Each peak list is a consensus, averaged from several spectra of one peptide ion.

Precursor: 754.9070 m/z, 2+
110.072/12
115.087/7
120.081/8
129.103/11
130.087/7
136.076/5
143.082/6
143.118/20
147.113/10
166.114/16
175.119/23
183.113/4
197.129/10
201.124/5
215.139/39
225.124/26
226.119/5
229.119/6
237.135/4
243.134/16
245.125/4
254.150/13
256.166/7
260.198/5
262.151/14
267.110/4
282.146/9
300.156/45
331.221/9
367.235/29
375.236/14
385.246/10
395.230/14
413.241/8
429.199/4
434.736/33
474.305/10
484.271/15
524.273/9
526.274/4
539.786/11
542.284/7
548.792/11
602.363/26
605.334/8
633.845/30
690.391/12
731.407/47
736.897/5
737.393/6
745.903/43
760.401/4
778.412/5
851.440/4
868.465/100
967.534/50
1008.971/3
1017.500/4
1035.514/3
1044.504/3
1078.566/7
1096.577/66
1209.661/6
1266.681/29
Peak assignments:
- y1 +R, 175.119
- y2 +S, 262.151
- y3 +L, 375.236
- y4 +V, 474.305
- y5 +Q, 602.363
- y6 +E, 731.407
- y7 +H, 868.465
- y7 2+, 434.736
- y8 +V, 967.534
- y8 2+, 484.271
- y9 +E, 1096.577
- y9 2+, 548.792
- y10 +I, 1209.661
- y10 2+, 605.334
- y11 +G, 1266.681
- y11 2+, 633.845
- y12 2+ +L, 690.391
- b2 +EL, 243.134
- b3 +G, 300.156
- b4 +I, 413.241
- b5 +E, 542.284
- b7 +VH, 778.412
- b9 +EQ, 1035.514
- y2-NH3, 245.125
- y7-NH3, 851.440
- y9-H2O, 1078.566
- y9-H2O 2+, 539.786
- b2-H2O, 225.124
- b3-H2O, 282.146
- b4-H2O, 395.230
- b5-H2O, 524.273
- b7-H2O, 760.401
- b9-H2O, 1017.500
- a2, 215.139
- a4, 385.246
- precursor-H2O 2+, 745.903
- internal LS-H2O, 183.113
- internal LS, 201.124
- internal EV, 229.119
- internal VH, 237.135
- internal HE, 267.110
- imm H, 110.072
ID: ELGIEVHEQVLSR [0.99]
Modifications: none; Monoisotopic mass: 1507.7995 Da; Backbone bonds with an ion: 12 of 12

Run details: Derived from Escherichia coli. The method of fragmentation was HCD.